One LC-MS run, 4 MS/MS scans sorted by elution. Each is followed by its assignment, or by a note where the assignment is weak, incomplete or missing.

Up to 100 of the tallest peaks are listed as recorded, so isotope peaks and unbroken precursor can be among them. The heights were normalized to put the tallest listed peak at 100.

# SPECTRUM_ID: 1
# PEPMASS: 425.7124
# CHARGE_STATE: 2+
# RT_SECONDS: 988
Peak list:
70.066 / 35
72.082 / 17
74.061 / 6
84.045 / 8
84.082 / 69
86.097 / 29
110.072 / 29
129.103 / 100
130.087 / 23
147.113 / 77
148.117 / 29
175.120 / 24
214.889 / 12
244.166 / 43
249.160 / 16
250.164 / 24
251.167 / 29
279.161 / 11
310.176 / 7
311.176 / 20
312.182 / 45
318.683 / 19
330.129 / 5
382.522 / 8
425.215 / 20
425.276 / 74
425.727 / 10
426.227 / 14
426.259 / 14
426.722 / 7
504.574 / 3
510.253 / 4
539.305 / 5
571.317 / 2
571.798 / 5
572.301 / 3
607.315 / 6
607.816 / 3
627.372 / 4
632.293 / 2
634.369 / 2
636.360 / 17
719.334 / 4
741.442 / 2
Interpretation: no confident match
Observed mass: 849.410 Da

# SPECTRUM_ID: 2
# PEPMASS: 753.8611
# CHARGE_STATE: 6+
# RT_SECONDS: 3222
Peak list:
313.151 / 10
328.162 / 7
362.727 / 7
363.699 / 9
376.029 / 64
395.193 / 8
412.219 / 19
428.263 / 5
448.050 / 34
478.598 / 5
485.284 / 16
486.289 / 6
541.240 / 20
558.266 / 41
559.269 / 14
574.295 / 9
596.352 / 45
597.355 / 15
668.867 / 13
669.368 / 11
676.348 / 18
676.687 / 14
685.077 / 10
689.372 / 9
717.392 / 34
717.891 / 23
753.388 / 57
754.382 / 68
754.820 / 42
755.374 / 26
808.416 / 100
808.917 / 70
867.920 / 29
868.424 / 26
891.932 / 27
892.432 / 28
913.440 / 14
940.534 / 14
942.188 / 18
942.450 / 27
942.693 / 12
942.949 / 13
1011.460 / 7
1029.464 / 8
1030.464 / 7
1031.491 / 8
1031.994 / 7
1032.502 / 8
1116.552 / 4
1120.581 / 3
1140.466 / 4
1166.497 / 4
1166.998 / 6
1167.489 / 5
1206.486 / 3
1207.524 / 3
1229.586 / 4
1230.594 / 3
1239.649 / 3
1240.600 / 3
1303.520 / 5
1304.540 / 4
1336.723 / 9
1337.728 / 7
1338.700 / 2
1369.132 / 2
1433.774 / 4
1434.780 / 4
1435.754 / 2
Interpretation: unknown
Observed mass: 4517.123 Da

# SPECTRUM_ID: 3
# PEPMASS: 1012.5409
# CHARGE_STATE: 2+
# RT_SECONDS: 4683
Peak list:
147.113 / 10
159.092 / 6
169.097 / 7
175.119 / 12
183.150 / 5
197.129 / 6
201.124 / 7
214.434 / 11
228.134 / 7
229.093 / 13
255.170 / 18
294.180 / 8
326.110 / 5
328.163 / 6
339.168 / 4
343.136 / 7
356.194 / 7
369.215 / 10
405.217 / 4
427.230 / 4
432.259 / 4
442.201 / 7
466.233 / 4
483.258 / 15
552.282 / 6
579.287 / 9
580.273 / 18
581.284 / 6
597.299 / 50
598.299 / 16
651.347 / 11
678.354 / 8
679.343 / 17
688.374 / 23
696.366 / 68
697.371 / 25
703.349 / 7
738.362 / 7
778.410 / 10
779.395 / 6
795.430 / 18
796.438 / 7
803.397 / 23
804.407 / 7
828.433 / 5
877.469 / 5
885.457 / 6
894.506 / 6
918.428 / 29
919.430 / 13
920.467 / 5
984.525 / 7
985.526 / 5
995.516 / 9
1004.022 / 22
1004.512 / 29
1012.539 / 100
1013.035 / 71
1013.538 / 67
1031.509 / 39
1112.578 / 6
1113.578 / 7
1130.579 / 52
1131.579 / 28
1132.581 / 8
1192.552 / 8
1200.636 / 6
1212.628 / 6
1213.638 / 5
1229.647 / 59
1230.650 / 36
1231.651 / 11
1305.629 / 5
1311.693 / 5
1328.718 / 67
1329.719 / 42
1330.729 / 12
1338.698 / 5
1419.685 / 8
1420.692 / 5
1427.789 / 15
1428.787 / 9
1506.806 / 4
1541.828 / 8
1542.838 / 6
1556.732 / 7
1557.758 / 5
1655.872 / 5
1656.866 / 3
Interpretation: unknown
Observed mass: 2023.067 Da

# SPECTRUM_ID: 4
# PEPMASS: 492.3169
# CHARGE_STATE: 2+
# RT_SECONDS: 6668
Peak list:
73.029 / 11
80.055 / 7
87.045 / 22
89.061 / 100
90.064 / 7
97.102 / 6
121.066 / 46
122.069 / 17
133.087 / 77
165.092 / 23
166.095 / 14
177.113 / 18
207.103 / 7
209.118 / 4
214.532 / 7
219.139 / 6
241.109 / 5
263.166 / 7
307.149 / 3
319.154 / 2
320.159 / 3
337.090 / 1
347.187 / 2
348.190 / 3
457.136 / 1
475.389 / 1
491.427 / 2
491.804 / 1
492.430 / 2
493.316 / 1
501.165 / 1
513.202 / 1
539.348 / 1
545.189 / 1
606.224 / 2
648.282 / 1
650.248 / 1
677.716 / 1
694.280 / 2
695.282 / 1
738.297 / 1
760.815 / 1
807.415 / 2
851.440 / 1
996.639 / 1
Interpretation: no peptide assigned
Observed mass: 982.619 Da

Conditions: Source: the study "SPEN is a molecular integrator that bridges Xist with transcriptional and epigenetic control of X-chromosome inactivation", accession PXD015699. Source species: Mus musculus. Conditions of this sample: material: nuclear extract; extract: GFP-trap immunoprecipitate. Proteins were proteolysed with trypsin. Tandem mass spectra were obtained on Q Exactive HF-X by means of HCD fragmentation.